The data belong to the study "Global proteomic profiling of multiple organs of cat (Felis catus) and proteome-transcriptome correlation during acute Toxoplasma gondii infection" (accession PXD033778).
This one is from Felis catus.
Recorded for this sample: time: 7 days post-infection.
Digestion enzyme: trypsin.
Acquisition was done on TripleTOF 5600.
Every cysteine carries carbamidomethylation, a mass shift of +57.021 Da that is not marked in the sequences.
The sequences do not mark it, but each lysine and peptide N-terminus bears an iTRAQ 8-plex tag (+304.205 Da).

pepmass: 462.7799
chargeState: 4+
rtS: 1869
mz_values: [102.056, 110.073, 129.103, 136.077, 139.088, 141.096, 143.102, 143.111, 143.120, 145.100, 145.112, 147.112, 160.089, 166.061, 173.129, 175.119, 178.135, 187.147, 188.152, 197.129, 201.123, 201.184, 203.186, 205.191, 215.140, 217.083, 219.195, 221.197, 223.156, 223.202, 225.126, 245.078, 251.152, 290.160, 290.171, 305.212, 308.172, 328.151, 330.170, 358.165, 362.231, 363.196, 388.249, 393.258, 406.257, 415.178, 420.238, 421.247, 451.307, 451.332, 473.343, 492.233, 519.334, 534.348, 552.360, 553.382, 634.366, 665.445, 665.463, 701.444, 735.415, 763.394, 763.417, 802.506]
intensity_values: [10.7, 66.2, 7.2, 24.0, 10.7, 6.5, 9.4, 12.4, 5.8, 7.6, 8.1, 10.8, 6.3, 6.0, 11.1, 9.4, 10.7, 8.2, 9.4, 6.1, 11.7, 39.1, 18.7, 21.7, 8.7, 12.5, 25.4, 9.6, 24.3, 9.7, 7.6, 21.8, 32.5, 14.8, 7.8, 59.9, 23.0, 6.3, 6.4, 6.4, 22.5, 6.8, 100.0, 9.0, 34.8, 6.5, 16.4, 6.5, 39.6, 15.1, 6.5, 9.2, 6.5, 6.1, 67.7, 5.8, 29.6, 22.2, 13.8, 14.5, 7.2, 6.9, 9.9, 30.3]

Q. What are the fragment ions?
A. [(552.360, "y2 +TK"), (665.445, "y3 +L"), (802.506, "y4 +H"), (406.257, "b1 +T"), (519.334, "b2 +L"), (634.366, "b3 +D"), (763.417, "b4 +E"), (534.348, "y2-H2O"), (735.415, "a4"), (415.178, "internal DELG"), (102.056, "imm(E)"), (110.073, "imm(H)"), (305.212, "tag ion")]

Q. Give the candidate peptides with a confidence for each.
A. TLDELGIHLTK [99%]

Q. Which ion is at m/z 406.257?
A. Peak at m/z 406.257, assigned b1: the first residue (T), charge 1+.